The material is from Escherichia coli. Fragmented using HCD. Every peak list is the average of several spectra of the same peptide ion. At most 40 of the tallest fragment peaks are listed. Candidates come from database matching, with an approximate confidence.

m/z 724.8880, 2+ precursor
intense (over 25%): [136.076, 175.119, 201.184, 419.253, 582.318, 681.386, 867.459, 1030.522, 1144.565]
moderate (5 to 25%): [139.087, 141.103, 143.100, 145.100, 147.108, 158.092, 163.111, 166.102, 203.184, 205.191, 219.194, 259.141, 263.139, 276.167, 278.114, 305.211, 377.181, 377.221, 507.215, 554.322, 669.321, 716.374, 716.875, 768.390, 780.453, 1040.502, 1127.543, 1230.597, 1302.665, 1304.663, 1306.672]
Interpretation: [+304.2054]-NYVVYETTR, probability 0.99
Modifications: an iTRAQ 8-plex tag on the N-terminus
Chemical formula: C58[13C]7H101N16[15N]O20
Bond coverage: 6 of 8
Protein: Cell division protein DamX (damX, P11557)
Order not fixed by the main ion series: Y5-T7
Fragment assignments: 175.119 -> y1; 276.167 -> y2; 669.321 -> y5; 768.390 -> y6; 867.459 -> y7; 1030.522 -> y8; 419.253 -> b1; 582.318 -> b2; 681.386 -> b3; 780.453 -> b4; 158.092 -> y1-NH3; 259.141 -> y2-NH3; 554.322 -> a2; 716.374 -> prec-NH3^2; 263.139 -> int(YV); 136.076 -> imm Y; 305.211 -> tag ion; 716.875 -> prec-NH3^2 M+1